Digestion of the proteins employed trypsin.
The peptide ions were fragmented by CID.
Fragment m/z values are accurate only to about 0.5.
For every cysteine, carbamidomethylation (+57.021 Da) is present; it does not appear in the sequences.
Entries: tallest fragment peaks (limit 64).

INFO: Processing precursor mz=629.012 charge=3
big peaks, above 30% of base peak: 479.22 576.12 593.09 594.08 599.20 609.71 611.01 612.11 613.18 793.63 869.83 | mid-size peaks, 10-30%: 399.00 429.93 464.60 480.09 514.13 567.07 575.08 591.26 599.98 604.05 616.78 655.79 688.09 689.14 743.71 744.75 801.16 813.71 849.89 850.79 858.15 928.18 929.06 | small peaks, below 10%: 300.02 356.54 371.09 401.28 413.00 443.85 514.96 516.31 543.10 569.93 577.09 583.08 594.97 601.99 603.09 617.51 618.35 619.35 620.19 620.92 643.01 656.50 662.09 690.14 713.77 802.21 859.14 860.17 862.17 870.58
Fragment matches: 575.08 y5, 688.09 y6, 801.16 y7, 401.28 y7++, 858.15 y8, 479.22 y9++, 743.71 y14++, 793.63 y15++, 849.89 y16++, 300.02 b3, 399.00 b4, 928.18 b9, 464.60 b9++, 514.13 b10++, 599.20 b12++, 655.79 b13++, 869.83 b17++, 583.08 b6-H2O, 802.21 y7 isotope, 859.14 y8 isotope, 929.06 b9 isotope
Putative IDs:
#1 GELVSDDLVVGIIDEALK - very high
PTMs: none
Chemical formula: C83H141N19O30
Monoisotopic mass: 1884.0092 Da